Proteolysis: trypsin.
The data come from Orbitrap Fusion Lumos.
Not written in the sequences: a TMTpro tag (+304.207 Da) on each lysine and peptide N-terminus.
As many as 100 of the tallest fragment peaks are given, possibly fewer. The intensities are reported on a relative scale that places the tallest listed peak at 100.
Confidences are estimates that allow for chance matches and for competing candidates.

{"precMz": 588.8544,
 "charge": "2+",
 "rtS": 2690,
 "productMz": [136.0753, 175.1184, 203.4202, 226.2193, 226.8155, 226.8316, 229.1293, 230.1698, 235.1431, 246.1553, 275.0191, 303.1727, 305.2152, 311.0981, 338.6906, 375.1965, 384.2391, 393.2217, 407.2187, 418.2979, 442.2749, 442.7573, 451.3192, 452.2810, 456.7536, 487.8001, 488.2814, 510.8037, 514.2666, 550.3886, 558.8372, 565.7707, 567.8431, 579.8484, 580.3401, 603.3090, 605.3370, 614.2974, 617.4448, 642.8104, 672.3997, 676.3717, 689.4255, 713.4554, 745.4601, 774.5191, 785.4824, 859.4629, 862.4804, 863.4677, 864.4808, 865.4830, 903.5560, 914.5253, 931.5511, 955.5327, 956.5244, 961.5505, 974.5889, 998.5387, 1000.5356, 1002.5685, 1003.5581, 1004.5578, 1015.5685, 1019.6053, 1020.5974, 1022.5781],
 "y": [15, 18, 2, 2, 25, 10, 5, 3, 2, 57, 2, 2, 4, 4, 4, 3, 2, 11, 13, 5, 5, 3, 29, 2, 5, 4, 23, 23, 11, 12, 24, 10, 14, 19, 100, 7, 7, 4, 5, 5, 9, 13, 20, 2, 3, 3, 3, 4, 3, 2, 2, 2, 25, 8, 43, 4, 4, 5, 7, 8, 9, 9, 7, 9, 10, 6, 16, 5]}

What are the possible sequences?
LRDLEAR (secure, 98%)

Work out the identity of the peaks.
175.12 = y1, 229.13 = y2-NH3, 246.16 = y2, 305.22 = intact tag, 375.20 = y3, 418.30 = b1, 488.28 = y4, 579.85 = precursor-H2O++, 580.34 = precursor-NH3++, 603.31 = y5, 672.40 = b3-NH3, 689.43 = b3, 785.48 = b4-NH3, 903.56 = a5, 914.53 = b5-NH3, 931.55 = b5

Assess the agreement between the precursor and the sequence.
The error is -0.4 ppm relative to the theoretical m/z of 588.8546.